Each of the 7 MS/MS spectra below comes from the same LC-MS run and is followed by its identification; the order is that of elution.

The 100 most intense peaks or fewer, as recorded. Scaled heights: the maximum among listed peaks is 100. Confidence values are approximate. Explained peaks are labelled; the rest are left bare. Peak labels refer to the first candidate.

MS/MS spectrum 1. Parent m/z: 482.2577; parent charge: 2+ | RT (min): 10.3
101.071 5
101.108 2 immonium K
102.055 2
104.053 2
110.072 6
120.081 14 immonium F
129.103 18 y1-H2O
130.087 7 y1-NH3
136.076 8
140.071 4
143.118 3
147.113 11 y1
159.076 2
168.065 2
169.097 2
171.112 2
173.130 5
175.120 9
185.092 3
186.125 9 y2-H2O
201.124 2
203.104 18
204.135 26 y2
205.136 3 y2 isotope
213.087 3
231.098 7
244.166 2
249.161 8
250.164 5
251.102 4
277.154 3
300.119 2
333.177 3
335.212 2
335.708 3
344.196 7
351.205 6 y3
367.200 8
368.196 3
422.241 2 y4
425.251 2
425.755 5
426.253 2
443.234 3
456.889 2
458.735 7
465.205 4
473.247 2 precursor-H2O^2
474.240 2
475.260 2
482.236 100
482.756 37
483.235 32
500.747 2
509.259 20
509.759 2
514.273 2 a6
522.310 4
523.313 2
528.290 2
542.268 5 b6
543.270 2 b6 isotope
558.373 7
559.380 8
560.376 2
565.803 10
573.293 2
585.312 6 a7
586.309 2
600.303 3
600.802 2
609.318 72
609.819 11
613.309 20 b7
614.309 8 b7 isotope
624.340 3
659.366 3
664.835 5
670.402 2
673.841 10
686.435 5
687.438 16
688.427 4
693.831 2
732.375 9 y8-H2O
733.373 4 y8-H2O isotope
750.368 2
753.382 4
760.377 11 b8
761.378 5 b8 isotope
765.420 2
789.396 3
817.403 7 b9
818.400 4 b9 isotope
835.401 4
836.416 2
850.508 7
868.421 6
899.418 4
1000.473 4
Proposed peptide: GRDAAAAFGK, probability 0.99
Modified residues: none
Matched intensity: 24%
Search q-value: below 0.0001
Observed mass: 962.501 Da

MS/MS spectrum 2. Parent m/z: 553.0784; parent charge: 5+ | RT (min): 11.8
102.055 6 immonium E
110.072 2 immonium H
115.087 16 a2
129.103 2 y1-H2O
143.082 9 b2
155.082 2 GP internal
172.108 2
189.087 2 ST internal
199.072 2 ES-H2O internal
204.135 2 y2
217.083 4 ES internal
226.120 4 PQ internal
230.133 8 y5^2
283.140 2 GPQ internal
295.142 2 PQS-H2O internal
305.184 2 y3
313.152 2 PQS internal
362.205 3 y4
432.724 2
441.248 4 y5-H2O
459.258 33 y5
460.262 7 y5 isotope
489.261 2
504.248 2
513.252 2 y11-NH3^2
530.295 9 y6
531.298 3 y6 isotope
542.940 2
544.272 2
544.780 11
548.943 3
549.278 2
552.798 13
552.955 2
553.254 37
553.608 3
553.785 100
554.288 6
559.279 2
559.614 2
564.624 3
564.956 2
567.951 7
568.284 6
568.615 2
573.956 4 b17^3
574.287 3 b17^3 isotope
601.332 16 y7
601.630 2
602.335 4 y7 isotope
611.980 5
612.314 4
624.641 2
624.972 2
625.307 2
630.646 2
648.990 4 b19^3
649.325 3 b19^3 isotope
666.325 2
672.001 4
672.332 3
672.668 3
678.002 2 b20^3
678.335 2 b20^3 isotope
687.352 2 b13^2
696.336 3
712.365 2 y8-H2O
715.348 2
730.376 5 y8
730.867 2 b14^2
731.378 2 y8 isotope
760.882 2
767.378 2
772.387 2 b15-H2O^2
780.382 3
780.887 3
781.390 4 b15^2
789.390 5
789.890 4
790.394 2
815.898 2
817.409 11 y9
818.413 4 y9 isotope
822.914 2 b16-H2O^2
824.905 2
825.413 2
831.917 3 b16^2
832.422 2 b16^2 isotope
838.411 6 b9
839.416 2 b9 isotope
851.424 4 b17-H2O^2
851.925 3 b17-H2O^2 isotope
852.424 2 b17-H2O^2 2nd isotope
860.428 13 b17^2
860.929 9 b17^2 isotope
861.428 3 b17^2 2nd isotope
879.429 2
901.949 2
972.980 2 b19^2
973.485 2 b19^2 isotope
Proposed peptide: AAATLHASDIRHESTTGPQSEAAPGTGK, probability 0.99
Modified residues: none
Matched intensity: 47%
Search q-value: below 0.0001
Observed mass: 2760.356 Da

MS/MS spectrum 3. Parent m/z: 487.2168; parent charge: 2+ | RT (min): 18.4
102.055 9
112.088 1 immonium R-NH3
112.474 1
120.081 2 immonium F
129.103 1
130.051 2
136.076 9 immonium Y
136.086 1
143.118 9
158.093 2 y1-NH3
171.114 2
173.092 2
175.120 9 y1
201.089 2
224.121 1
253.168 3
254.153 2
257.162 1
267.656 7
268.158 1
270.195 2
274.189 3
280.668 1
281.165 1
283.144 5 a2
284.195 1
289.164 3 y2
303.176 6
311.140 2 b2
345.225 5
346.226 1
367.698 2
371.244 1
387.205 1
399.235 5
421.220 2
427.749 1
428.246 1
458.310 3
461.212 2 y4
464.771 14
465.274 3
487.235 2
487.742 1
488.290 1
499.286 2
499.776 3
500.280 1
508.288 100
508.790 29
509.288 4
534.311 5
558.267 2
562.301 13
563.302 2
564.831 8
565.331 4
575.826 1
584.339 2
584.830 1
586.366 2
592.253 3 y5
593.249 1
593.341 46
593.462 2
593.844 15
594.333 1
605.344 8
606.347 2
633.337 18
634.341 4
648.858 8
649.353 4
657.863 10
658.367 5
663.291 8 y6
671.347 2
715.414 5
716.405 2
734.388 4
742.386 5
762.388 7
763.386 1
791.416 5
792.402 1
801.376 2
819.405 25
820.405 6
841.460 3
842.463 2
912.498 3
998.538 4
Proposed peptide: YFAMGDNR, probability 0.90
Modified residues: none
Matched intensity: 8%
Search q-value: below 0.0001
Observed mass: 972.419 Da
Another precursor seems to contribute: LREYAEGISGREQLAVR [z=4] - 270.195 = b2; 274.189 = y2; 345.225 = y3; 399.235 = b3; 458.310 = y4; 562.301 = b4; 586.366 = y5; 633.337 = b5; 715.414 = y6; 819.405 = b7

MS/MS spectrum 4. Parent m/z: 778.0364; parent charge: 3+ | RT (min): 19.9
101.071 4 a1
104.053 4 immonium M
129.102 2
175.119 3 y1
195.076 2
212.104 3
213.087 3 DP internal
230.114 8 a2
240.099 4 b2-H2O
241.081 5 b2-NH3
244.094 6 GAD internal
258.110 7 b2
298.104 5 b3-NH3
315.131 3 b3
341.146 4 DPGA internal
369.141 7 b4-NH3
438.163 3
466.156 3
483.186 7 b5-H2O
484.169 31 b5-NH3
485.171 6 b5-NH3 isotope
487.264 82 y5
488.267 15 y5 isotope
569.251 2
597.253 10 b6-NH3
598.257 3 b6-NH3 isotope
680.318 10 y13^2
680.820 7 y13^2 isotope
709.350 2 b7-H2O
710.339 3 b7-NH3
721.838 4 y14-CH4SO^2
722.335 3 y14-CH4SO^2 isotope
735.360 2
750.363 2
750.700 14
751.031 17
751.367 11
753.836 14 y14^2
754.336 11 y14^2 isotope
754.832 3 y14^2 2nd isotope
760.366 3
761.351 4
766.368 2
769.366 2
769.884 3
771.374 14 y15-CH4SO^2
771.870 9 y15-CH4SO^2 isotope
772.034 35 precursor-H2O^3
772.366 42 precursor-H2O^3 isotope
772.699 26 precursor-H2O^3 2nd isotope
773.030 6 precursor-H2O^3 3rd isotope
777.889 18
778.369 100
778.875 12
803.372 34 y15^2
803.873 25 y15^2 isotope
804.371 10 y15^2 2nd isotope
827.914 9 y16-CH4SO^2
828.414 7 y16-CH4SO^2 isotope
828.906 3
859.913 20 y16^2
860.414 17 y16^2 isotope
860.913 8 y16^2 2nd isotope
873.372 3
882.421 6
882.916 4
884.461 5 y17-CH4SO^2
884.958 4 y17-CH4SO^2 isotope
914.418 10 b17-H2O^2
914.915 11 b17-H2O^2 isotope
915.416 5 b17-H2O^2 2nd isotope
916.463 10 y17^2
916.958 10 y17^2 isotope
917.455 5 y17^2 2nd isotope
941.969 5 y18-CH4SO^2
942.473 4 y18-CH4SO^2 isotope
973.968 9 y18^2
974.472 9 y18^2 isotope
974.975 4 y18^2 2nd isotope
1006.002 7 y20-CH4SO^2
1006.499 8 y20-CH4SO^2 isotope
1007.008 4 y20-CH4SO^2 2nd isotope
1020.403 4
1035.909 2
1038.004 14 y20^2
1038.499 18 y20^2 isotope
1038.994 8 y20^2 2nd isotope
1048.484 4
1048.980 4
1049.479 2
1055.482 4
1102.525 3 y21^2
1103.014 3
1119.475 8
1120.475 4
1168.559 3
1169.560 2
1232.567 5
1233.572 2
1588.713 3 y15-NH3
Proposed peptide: QEGADLIVM[Oxidation]GANTREEDPGASR, probability 0.99
Modified residues: oxidation on M9
Matched intensity: 72%
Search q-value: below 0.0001
Observed mass: 2331.087 Da

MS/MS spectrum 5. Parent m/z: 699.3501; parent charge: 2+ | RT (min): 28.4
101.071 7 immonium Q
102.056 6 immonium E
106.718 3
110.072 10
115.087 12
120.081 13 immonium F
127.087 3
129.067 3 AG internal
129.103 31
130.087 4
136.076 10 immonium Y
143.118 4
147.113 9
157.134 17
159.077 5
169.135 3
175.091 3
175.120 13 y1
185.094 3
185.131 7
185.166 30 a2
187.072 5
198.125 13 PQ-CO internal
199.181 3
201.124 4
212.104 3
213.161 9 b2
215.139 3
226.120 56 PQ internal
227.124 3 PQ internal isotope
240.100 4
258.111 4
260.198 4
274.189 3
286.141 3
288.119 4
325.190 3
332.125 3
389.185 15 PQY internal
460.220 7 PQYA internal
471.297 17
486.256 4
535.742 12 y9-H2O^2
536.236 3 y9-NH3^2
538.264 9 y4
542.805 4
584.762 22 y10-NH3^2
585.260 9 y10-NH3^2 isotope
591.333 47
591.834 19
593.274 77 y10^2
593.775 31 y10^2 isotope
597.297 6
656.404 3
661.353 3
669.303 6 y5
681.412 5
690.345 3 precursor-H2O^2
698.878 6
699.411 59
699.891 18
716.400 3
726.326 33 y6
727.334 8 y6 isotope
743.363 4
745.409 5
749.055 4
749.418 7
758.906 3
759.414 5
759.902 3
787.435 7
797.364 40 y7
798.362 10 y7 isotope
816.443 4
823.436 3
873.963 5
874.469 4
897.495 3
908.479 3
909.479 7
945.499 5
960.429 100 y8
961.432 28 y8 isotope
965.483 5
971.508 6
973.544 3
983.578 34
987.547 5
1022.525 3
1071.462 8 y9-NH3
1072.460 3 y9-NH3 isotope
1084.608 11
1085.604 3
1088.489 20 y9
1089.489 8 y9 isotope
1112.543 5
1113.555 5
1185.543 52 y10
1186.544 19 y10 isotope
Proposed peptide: VIPQYAGMSFER, probability 0.99
Modified residues: none
Matched intensity: 57%
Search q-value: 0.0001
Observed mass: 1396.686 Da

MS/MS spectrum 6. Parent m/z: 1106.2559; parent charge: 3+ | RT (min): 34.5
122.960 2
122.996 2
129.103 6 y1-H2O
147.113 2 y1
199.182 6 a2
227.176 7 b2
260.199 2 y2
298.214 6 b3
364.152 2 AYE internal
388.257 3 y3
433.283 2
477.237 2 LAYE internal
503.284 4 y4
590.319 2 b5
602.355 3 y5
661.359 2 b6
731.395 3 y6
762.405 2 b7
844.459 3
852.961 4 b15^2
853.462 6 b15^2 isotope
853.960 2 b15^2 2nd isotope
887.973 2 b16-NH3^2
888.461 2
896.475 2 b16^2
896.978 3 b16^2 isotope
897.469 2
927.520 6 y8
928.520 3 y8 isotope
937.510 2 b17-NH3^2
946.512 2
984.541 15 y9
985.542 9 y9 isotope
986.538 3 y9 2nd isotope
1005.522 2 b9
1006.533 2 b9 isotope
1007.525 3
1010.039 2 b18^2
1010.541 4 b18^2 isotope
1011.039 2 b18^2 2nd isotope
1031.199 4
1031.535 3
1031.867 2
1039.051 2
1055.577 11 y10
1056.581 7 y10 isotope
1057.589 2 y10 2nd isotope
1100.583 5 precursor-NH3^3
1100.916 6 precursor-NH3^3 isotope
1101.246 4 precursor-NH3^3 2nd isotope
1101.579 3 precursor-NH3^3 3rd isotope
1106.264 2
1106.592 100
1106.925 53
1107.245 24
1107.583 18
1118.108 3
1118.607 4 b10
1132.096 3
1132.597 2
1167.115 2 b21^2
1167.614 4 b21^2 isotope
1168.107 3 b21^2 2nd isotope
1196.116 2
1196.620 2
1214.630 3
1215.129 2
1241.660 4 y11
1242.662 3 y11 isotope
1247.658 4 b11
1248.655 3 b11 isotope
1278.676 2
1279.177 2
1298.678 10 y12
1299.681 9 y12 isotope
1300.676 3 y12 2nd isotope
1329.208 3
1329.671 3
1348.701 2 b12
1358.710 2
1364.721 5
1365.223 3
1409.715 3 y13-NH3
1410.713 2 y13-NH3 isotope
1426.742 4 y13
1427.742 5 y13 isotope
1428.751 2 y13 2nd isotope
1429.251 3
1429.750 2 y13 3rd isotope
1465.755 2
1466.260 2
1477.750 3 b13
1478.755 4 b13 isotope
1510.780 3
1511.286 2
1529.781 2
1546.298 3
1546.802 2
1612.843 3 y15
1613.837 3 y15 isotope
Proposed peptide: LLAYEATKDLETEKVSVQGWAGPVEVDQIK, probability 0.99
Modified residues: none
Matched intensity: 46%
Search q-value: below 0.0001
Observed mass: 3315.746 Da

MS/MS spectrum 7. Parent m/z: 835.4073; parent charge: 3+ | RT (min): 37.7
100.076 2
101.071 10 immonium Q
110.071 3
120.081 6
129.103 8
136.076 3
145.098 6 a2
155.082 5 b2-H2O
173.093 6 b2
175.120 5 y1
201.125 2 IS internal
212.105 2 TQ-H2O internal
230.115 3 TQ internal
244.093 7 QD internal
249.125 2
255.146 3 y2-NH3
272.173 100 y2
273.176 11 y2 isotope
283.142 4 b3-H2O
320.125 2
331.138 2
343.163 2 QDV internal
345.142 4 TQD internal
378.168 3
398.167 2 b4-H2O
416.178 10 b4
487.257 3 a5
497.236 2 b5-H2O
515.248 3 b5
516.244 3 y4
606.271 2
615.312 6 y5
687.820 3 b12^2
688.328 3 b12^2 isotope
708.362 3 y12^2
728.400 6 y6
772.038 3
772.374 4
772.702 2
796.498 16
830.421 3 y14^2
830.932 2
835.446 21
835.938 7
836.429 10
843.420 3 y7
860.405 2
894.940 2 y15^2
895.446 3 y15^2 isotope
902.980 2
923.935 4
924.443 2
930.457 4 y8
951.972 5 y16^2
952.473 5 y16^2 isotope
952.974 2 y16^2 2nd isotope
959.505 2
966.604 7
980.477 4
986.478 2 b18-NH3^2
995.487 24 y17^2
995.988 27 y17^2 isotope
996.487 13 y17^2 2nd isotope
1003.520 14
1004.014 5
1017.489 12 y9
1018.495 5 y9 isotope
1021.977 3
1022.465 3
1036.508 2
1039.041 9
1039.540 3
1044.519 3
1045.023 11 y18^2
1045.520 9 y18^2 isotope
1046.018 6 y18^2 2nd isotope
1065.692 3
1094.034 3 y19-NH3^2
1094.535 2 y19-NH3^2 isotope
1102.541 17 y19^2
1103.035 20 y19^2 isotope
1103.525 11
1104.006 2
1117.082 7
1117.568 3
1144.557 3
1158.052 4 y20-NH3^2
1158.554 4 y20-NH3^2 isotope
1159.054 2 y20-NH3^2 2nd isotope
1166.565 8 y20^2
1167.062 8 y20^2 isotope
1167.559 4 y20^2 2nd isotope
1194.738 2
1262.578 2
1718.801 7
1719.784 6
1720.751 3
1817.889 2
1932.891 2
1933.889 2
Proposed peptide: ATQDVSNEMIREISSDIVEDPR, probability 0.99
Modified residues: none
Matched intensity: 66%
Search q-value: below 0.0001
Observed mass: 2503.200 Da

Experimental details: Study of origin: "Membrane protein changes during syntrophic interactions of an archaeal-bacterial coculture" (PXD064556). Species in the dataset: Nitratidesulfovibrio vulgaris str. Hildenborough and Methanococcus maripaludis S2. Proteins were subjected to digestion with trypsin. Instrument: Orbitrap Exploris 480; fragmentation: HCD.